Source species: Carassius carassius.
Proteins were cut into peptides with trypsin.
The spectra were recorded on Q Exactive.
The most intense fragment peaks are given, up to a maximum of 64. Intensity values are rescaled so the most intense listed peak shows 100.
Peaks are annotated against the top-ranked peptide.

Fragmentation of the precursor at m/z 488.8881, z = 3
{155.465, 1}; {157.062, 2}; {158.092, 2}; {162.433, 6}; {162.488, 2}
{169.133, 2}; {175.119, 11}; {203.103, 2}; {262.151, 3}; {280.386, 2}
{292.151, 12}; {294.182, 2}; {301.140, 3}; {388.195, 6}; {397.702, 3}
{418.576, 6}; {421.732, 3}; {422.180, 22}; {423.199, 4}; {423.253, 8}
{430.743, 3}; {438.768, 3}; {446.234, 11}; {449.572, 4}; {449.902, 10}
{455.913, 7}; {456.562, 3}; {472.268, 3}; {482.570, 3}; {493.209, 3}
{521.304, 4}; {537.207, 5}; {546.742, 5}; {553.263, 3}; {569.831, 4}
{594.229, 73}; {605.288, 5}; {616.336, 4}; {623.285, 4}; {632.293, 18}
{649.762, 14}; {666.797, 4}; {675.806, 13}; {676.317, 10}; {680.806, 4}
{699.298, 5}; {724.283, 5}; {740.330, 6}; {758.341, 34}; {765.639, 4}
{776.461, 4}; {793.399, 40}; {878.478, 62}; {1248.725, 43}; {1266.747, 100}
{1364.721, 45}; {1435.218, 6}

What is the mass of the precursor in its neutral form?
The expression (m/z − 1.00728) × 3 evaluates to 1463.642 Da.

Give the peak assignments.
175.119	y1
262.151	y2
422.180	y3
537.207	y4
594.229	y5
632.293	y11^2
675.806	y12^2
758.341	b7
158.092	y1-17
623.285	y11-18^2
666.797	y12-18^2
740.330	b7-18

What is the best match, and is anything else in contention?
NSLRDN(deam)GLGDC(cam)SR (fairly high)

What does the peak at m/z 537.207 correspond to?
m/z 537.207 is y4: the last 4 residues (DCSR), charge 1+.

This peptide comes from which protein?
Enhancer of mRNA-decapping protein 4 (LOC113061583, A0A6P6LQ28, Carassius auratus), residues 851 to 863; it is shared, with other genes numbering 1.

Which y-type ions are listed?
y1, y2, y3, y4, y5, y11 and y12.